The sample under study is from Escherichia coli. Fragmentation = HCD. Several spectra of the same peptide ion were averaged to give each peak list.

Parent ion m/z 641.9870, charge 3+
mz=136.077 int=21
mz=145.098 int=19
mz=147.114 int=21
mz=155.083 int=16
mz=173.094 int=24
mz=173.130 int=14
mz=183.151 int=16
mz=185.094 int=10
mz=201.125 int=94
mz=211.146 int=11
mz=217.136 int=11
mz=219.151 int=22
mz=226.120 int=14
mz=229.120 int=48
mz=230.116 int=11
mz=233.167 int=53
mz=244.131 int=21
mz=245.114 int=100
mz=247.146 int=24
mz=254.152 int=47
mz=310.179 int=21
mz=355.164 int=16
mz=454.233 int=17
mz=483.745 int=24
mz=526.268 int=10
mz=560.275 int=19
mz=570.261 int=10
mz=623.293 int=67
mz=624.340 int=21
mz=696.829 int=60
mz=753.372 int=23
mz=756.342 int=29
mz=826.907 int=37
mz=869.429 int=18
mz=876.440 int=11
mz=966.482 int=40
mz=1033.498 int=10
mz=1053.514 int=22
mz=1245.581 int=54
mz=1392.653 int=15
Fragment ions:
147.114,y1 +K
310.179,y2 +Y
1245.581,y11
623.293,y11 2+
1392.653,y12 +F
696.829,y12 2+
753.372,y13 2+ +I
826.907,y14 2+ +F
876.440,y15 2+ +V
173.094,b2 +AT
155.083,b2-H2O
254.152,b3-H2O
145.098,a2
136.077,Y immonium
Ranking:
* ATVFIFPDLNTGNTTYK with a sodium ion in place of a proton (+21.982 Da) (unlocalised) (confidence 0.90)
Source protein: Phosphate acetyltransferase (pta, P0A9M8); Species: Escherichia coli